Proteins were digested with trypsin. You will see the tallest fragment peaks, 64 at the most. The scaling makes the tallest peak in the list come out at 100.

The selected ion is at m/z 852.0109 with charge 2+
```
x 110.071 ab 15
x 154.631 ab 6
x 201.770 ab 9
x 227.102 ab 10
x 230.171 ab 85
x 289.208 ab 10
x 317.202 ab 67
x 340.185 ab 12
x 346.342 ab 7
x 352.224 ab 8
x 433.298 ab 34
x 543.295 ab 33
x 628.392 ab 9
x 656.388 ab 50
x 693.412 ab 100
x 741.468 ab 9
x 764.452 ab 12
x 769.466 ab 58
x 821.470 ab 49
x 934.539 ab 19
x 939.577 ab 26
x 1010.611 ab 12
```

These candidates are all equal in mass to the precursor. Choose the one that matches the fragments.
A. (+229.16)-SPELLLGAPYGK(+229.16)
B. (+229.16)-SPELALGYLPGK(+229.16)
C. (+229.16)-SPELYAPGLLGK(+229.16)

The answer is (+229.16)-SPELLLGAPYGK(+229.16), option A. b and y ions that find a matching peak: 10 for A, 4 for B and 4 for C.

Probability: 0.99
Fragment ions:
y4: 693.412
whole tag: 230.171
b1: 317.202
b5: 769.466
b4: 656.388
y6: 821.470
y2: 433.298
b3: 543.295
b7: 939.577
b8: 1010.611
y5: 764.452
internal PEL: 340.185
a1: 289.208
internal PE: 227.102
a5: 741.468